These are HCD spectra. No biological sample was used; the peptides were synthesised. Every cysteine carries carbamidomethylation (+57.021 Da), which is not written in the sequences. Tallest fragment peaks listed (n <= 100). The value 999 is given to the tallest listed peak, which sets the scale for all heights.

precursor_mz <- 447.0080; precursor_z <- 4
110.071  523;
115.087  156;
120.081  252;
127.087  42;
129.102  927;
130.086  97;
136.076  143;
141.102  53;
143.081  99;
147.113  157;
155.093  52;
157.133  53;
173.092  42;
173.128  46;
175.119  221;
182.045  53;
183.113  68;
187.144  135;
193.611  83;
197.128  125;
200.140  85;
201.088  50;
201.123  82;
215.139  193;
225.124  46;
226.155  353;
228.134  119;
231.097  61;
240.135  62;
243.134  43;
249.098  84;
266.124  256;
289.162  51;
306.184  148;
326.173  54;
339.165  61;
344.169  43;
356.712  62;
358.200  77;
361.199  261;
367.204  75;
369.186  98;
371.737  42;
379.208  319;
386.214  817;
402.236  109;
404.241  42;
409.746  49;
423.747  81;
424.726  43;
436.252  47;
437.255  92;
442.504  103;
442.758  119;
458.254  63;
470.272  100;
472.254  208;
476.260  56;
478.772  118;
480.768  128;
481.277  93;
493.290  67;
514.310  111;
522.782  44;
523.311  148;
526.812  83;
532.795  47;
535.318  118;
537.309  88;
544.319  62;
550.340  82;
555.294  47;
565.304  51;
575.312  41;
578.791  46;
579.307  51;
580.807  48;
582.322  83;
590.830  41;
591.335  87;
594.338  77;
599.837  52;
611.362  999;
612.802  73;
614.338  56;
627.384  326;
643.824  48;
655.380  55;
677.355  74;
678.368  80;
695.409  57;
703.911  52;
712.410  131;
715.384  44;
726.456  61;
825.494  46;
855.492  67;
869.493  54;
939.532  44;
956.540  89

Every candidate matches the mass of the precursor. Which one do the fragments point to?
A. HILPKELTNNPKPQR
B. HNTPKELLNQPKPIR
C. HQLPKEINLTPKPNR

C fits best.

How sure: very high
Fragment annotation: [(110.07, "immonium H"), (175.12, "y1"), (187.14, "internal LT-CO"), (193.61, "y3^2"), (197.13, "internal LT-H2O"), (200.14, "internal IN-CO"), (215.14, "internal LT"), (225.12, "internal EI-H2O"), (226.16, "internal PK"), (228.13, "internal IN"), (243.13, "internal EI"), (249.10, "b2-NH3"), (266.12, "b2"), (289.16, "y2"), (306.18, "y5^2"), (356.71, "y6^2"), (358.20, "b6-H2O^2"), (361.20, "b3-H2O"), (367.20, "b6^2"), (369.19, "y3-NH3"), (379.21, "b3"), (386.21, "y3"), (404.24, "y7-H2O^2"), (423.75, "b7^2"), (437.26, "y11^3"), (442.50, "precursor-H2O^4"), (442.76, "precursor-H2O^4 13C"), (458.25, "b4-H2O"), (470.27, "y8^2"), (472.25, "b8-NH3^2"), (476.26, "b4"), (480.77, "b8^2"), (514.31, "y4"), (526.81, "y9^2"), (537.31, "b9^2"), (582.32, "internal PKEIN"), (591.34, "y10^2"), (594.34, "y5-NH3"), (611.36, "y5"), (655.38, "y11^2"), (695.41, "internal PKEINL"), (703.91, "y12^2"), (712.41, "y6"), (715.38, "b6-H2O"), (825.49, "y7"), (939.53, "y8")]